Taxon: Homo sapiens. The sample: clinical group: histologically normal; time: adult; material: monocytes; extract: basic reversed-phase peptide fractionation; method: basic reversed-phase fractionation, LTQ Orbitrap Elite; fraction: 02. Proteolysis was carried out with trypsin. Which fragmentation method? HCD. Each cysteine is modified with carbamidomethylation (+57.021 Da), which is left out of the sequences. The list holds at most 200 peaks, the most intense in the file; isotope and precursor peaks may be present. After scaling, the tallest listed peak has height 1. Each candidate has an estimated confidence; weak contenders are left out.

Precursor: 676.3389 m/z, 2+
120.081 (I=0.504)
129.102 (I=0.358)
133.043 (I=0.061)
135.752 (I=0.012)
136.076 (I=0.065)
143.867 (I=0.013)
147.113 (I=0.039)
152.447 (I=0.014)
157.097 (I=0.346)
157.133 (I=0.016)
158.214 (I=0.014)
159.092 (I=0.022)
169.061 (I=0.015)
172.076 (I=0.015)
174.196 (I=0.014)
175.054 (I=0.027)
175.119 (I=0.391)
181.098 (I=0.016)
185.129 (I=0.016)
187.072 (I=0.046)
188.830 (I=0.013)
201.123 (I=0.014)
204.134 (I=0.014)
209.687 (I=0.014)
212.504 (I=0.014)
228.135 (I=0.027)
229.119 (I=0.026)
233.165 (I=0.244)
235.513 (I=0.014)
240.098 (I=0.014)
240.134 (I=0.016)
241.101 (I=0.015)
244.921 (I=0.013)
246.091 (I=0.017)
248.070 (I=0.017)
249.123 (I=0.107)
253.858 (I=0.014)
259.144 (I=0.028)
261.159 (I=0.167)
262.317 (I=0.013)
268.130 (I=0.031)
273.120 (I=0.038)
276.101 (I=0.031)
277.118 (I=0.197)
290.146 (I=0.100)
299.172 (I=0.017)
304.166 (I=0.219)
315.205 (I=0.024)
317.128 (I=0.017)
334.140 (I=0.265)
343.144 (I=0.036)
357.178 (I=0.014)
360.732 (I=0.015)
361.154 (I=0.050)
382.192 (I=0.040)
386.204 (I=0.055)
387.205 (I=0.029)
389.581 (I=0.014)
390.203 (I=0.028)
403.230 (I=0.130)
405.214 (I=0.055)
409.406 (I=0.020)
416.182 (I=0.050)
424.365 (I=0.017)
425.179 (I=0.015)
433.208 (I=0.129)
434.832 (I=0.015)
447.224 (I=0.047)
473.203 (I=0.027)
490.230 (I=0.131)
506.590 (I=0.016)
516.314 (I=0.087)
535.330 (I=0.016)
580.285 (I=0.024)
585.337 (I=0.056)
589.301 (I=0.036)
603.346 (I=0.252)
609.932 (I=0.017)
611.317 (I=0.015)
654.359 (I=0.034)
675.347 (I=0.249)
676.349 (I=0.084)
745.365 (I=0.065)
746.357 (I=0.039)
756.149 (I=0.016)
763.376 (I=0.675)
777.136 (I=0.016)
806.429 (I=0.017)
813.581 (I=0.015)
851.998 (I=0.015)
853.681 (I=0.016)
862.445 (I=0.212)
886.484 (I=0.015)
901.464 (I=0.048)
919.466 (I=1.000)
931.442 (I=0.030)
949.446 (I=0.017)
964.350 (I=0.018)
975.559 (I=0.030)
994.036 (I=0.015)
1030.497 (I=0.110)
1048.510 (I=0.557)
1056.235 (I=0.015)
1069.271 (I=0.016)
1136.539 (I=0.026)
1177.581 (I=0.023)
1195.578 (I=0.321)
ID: (carb)-LFEGVCSLLDR
Reliability: near certain, 99%
Precursor mass error: +2.3 ppm
Share of listed intensity explained: 78%
Cleavages seen: 10 of 10
Protein match: Neurobeachin-like protein 2 (NBEAL2, Q6ZNJ1)
Protein's organism: Homo sapiens
Precursor neutral mass: 1350.663 Da
Order not fixed by the main ion series: none
Peak annotations: Imm-F 120.081, a1 129.102, Imm-C(cam) 133.043, b1 157.097, int. EG-H2O 169.061, y1 175.119, int. EG 187.072, int. SL 201.123, int. LD 229.119, int. CS 248.070, int. FE-CO 249.123, y2-NH3 273.120, int. FE 277.118, y2 290.146, b2 304.166, int. GVC 317.128, int. FEG 334.140, int. CSL-H2O 343.144, int. CSL 361.154, y6++ 382.192, y3-NH3 386.204, y3-NH3 M+1 387.205, y3 403.230, a3 405.214, b3 433.208, b4 490.230, y4 516.314, y5-H2O 585.337, b5 589.301, y5 603.346, y6-H2O 745.365, y6-NH3 746.357, y6 763.376, y7 862.445, y8-H2O 901.464, y8 919.466, b8-H2O 931.442, b8 949.446, y9-H2O 1030.497, y9 1048.510, y10 1195.578